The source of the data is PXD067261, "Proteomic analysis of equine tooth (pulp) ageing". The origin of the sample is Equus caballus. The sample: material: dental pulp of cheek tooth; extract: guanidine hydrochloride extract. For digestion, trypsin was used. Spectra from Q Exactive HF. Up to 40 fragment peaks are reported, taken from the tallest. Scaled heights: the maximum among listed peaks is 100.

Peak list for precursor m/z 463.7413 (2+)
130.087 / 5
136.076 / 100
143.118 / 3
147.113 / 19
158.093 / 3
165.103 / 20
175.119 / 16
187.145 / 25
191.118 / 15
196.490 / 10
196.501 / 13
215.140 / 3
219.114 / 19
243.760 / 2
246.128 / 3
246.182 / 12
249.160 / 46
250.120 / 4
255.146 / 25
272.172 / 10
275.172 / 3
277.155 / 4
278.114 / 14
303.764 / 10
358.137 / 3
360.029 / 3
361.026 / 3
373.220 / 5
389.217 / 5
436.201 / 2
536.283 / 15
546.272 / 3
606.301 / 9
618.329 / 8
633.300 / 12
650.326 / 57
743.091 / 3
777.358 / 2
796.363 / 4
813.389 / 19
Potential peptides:
- LYNYTPR (confidence 99%)
Modified residues: none
Calculated monoisotopic mass: 925.4658 Da
Bonds covered: 6 of 6
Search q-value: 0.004
From protein: Sorbin and SH3 domain containing 2 (SORBS2, A0A3Q2H6X9)
Protein positions: 1152-1158
Peak labels: imm(Y) (136.076); y1-NH3 (158.093); y1 (175.119); a2 (249.160); internal-YN-CO (250.120); y2-NH3 (255.146); y2 (272.172); b2 (277.155); internal-YN (278.114); y3 (373.220); y4 (536.283); y5-NH3 (633.300); y5 (650.326); y6-NH3 (796.363); y6 (813.389)